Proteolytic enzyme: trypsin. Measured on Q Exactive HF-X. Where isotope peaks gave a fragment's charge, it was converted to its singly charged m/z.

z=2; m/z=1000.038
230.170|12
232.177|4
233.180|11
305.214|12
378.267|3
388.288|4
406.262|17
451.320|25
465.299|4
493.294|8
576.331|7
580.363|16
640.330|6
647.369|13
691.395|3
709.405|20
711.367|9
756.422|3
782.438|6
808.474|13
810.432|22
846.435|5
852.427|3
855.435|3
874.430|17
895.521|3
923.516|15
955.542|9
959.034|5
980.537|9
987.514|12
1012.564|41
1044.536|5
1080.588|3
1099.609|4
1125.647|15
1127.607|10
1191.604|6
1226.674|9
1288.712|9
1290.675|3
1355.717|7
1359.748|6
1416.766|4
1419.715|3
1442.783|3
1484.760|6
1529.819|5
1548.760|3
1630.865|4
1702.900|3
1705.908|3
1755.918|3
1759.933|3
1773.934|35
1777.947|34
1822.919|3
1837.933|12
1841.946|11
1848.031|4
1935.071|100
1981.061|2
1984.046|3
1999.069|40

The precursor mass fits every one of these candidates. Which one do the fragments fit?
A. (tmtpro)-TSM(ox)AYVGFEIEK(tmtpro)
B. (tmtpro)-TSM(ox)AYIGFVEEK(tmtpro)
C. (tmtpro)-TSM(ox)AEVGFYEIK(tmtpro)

(tmtpro)-TSM(ox)AYIGFVEEK(tmtpro), option B.

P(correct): 99%
Ions assigned:
y6: 1012.564
prec: 1999.069
y1: 451.320
b5-CH4SO: 810.432
y3: 709.405
b5: 874.430
b1: 406.262
y2: 580.363
b6-CH4SO: 923.516
y7: 1125.647
b4-CH4SO: 647.369
y4: 808.474
b6: 987.514
intact tag: 305.214
b8-CH4SO: 1127.607
b4: 711.367
y8: 1288.712
b7-CH4SO: 980.537
y5: 955.542
b9-CH4SO: 1226.674
b2: 493.294
b3-CH4SO: 576.331
b10-CH4SO: 1355.717
y9: 1359.748
b8: 1191.604
b11-CH4SO: 1484.760
b3: 640.330
b7: 1044.536
y11-CH4SO: 1529.819
a5: 846.435
a2: 465.299
b9: 1290.675
a1: 378.267
y3-H2O: 691.395
b11: 1548.760
y10-CH4SO: 1442.783
b10: 1419.715